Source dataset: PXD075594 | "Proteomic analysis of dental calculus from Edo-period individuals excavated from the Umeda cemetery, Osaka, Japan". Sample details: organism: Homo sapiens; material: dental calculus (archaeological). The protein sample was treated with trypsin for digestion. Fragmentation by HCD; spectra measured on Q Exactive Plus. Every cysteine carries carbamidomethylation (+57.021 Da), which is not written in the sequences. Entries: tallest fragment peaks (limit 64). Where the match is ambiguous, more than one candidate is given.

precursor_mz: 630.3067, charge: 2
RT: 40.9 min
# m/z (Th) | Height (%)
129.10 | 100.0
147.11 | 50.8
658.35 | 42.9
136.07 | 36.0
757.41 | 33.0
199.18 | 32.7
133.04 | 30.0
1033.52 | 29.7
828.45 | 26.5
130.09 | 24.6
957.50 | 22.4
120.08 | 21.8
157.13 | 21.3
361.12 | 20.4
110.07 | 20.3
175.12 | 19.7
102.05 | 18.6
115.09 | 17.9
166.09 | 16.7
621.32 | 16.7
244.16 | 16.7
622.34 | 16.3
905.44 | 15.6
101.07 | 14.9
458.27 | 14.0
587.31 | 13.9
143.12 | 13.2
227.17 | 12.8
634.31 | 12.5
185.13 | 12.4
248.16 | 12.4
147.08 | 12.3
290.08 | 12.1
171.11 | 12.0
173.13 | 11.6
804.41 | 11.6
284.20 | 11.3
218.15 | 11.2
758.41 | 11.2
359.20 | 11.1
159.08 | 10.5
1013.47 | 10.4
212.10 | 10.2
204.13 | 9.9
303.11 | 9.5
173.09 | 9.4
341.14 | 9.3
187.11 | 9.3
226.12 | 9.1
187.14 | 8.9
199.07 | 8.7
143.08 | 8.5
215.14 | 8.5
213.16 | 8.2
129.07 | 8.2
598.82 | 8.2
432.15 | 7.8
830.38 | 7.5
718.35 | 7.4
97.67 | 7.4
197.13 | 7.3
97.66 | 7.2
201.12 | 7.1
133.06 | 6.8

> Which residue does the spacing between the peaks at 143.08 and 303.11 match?
It works out to 160.03, which fits cysteine (C) with carbamidomethylation (residue mass 160.03).

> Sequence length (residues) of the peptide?
Length: 12 residues.

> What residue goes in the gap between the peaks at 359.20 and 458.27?
The spacing of 99.07 matches valine (V), whose residue mass is 99.07.

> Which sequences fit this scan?
AACEAVAQ(+0.98)VSPR (prob. 0.99)

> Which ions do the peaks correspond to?
y1 at 175.12, y3 at 359.20, y4 at 458.27, y5 at 587.31, y6 at 658.35, y7 at 757.41, y8 at 828.45, y9 at 957.50, b2 at 143.08, b3 at 303.11, b4 at 432.15, a2 at 115.09, int. ACE at 361.12, Imm-E at 102.05, Imm-C(cam) at 133.04

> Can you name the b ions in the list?
b2, b3 and b4.

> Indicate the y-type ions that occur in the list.
y1, y3, y4, y5, y6, y7, y8 and y9.

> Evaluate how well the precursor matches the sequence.
With a calculated m/z of 630.3061, the error comes to +1.0 ppm.

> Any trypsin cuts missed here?
None.